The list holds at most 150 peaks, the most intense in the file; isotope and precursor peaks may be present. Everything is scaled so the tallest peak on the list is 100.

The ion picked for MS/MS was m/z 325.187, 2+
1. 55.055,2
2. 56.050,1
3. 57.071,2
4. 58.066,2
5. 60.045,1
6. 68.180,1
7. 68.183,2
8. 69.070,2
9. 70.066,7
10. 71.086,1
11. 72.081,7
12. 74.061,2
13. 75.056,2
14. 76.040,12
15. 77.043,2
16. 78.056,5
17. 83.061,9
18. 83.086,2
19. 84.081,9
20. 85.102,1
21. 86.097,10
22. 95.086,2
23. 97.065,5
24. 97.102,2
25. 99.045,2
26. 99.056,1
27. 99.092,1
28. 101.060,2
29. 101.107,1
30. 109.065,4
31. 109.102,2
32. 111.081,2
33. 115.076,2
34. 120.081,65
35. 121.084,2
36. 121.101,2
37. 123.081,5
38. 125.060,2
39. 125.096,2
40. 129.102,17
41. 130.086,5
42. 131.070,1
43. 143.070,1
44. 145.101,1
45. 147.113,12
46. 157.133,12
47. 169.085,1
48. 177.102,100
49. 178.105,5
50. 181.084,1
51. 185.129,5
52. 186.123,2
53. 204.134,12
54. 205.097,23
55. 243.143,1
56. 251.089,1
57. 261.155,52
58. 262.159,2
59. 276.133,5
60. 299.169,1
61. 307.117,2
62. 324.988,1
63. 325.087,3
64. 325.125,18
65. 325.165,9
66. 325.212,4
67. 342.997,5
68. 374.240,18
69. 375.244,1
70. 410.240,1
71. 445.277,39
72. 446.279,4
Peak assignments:
mz,ion
84.081,immonium K-NH3
86.097,immonium L/I
101.107,immonium K
120.081,immonium F
121.084,immonium F M+1
129.102,y1-H2O
130.086,y1-NH3
147.113,y1
157.133,int. AI-CO
177.102,a2
178.105,a2 M+1
185.129,int. AI
186.123,y2-H2O
204.134,y2
205.097,b2
243.143,y3-H2O
261.155,y3
262.159,y3 M+1
276.133,b3
299.169,int. AIGG
374.240,y4
375.244,y4 M+1
445.277,y5
446.279,y5 M+1
Peptide: GFAIGGK
Match confidence: 0.99
Elemental formula: C30H48N8O8; Calculated monoisotopic mass: 648.3595 Da; Share of listed intensity explained: 73%; Backbone bonds with an ion: 5 of 6; Protein's organism: Chlamydomonas reinhardtii; Order taken from the database: G1-F2

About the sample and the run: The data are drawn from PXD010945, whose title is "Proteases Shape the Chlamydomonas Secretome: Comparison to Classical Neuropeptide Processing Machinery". Species: Chlamydomonas reinhardtii. Conditions of this sample: material: soluble secretome of mating gametes; extract: SDS-PAGE gel slice, tryptic digest. Proteins were digested with trypsin. Run on Orbitrap Fusion.